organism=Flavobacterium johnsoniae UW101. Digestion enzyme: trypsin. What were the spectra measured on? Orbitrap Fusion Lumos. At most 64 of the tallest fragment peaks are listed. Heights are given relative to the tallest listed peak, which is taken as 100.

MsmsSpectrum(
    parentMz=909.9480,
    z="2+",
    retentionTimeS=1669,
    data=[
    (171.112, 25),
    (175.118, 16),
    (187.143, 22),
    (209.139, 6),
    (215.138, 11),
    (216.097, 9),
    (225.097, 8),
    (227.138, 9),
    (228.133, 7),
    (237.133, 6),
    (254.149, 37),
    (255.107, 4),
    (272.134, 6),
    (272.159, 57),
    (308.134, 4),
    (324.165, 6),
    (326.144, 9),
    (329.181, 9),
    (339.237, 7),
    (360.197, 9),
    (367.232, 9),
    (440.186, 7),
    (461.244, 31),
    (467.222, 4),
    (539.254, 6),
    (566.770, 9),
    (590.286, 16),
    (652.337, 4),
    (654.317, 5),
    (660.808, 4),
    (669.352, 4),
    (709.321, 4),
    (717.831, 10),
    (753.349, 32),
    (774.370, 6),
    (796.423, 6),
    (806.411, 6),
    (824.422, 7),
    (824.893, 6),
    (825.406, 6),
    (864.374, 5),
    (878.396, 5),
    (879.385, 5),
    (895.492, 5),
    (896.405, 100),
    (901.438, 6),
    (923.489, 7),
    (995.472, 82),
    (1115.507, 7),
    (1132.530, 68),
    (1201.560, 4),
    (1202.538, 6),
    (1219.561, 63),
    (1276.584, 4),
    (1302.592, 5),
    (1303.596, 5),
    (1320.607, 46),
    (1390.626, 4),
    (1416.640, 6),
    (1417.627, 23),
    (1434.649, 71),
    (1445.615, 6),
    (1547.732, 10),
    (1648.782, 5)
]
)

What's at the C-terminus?
R (arginine).

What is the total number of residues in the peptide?
Its length is 16 residues.

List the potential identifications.
GITINTSHVE[Methyl]YETANR (confidence 90%)

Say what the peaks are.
[(171.11, "b2"), (175.12, "y1"), (187.14, "IT-28 internal"), (209.14, "HV-28 internal"), (215.14, "IT internal"), (216.10, "NT internal"), (225.10, "SH internal"), (228.13, "IN internal"), (237.13, "HV internal"), (254.15, "b3-18"), (272.13, "y2-17"), (272.16, "b3"), (308.13, "TSH-18 internal"), (324.17, "SHV internal"), (326.14, "TSH internal"), (329.18, "TIN internal"), (360.20, "y3"), (367.23, "b4-18"), (440.19, "NTSH internal"), (461.24, "y4"), (467.22, "SHVE[Methyl] internal"), (566.77, "y9(2+)"), (590.29, "y5"), (660.81, "y11(2+)"), (669.35, "b7-18"), (709.32, "y12-17(2+)"), (717.83, "y12(2+)"), (753.35, "y6"), (774.37, "y13(2+)"), (796.42, "a8"), (806.41, "b8-18"), (824.42, "b8"), (824.89, "y14(2+)"), (878.40, "y7-18"), (879.39, "y7-17"), (895.49, "a9"), (896.41, "y7"), (901.44, "precursor-17(2+)"), (923.49, "b9"), (995.47, "y8"), (1115.51, "y9-17"), (1132.53, "y9"), (1201.56, "y10-18"), (1202.54, "y10-17"), (1219.56, "y10"), (1302.59, "y11-18"), (1303.60, "y11-18 M+1"), (1320.61, "y11"), (1416.64, "y12-18"), (1417.63, "y12-17"), (1434.65, "y12"), (1547.73, "y13"), (1648.78, "y14")]